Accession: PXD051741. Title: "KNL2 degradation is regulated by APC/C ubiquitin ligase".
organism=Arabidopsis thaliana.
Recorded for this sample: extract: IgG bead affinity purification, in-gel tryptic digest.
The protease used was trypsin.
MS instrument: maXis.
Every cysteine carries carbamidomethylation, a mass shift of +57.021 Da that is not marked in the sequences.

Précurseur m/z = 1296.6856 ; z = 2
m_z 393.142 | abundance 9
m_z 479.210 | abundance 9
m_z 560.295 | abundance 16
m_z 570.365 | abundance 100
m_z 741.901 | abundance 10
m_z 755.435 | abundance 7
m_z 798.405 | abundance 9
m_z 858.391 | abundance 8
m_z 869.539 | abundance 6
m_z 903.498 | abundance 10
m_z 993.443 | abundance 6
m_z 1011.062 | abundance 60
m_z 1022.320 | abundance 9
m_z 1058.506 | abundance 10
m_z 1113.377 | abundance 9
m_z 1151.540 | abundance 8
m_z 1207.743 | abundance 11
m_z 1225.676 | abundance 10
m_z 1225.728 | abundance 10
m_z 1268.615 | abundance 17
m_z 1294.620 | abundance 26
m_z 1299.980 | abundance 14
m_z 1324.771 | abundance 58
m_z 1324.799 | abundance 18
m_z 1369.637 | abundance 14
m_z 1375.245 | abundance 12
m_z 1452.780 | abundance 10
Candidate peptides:
#1 [Acetyl]-SVDDLPPSSASAVTPLGSSVIPIVNK (confidence 0.60)
Precursor neutral mass: 2591.357 Da
Ion assignments: 570.365 y(5), 1011.062 y(21)++, 1324.771 y(13), 1369.637 b(14), 869.539 y(8), 993.443 b(10)-H2O